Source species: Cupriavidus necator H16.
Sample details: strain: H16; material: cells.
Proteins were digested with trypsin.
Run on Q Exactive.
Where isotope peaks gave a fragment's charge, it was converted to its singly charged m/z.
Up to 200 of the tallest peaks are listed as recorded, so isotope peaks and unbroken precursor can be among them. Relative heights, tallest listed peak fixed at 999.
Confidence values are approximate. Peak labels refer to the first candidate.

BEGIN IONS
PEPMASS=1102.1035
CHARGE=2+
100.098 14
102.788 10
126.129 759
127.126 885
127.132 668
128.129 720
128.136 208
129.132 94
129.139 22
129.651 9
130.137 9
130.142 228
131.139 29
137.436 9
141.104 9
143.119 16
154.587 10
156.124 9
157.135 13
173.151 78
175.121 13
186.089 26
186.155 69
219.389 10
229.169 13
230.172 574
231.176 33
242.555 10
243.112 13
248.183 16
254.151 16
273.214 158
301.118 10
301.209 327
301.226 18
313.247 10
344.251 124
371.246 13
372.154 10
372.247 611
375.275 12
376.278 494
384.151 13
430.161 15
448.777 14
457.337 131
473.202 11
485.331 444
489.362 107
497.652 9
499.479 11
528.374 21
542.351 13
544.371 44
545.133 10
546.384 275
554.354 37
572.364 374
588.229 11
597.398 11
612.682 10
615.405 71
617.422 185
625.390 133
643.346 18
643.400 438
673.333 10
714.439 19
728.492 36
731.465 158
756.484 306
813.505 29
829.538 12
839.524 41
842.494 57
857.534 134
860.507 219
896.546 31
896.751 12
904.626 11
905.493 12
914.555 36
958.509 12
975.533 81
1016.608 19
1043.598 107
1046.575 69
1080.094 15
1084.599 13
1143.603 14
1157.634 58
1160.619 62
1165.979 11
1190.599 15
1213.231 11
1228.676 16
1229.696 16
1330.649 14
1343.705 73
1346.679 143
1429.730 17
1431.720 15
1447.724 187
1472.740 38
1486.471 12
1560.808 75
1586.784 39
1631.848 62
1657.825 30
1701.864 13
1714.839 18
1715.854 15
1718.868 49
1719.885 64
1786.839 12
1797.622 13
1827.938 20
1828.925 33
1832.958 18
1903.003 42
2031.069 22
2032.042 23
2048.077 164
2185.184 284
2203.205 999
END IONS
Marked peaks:
376.278	y1 +K[TMT6plex]
489.362	y2 +I
546.384	y3 +G
617.422	y4 +A
731.465	y5 +N
860.507	y6 +Q[Deamidated]
975.533	y7 +D
1046.575	y8 +A
1160.619	y9 +N
1346.679	y11 +GE
1447.724	y12 +T
1560.808	y13 +L
1631.848	y14 +A
1718.868	y15 +S
1903.003	y17 +AI
301.209	b1 +[TMT6plex]-A
372.247	b2 +A
485.331	b3 +I
572.364	b4 +S
643.400	b5 +A
756.484	b6 +L
857.534	b7 +T
914.555	b8 +G
1043.598	b9 +E
1157.634	b10 +N
1228.676	b11 +A
1343.705	b12 +D
1472.740	b13 +Q[Deamidated]
1586.784	b14 +N
1657.825	b15 +A
1714.839	b16 +G
1827.938	b17 +I
528.374	y3-H2O
714.439	y5-NH3
958.509	y7-NH3
1429.730	y12-H2O
1701.864	y15-NH3
554.354	b4-H2O
625.390	b5-H2O
839.524	b7-H2O
896.546	b8-H2O
273.214	a1
344.251	a2
457.337	a3
544.371	a4
615.405	a5
728.492	a6
829.538	a7
2203.205	parent
186.089	internal NA
243.112	internal NAG
301.118	internal GEN
372.154	internal GENA
430.161	internal ENAD
230.172	whole tag
126.129	tag reporter
127.126	tag reporter
127.132	tag reporter
128.129	tag reporter
128.136	tag reporter
129.132	tag reporter
129.139	tag reporter
130.137	tag reporter
130.142	tag reporter
131.139	tag reporter
231.176	whole tag isotope
1715.854	b16 isotope
1719.885	y15 isotope
Ranking:
* [TMT6plex]-AAISALTGENADQ[Deamidated]NAGIK[TMT6plex]	99%
Chemical formula: C88[13C]8H161N23[15N]2O33; Theoretical neutral mass: 2202.1898 Da; Precursor error: +1.2 ppm; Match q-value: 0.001; From protein: Chaperonin GroEL (groEL, Q0KDR7); Location: 424-441; Protein's organism: Cupriavidus necator; Neutral mass: 2202.192 Da; Order not shown by the fragments: none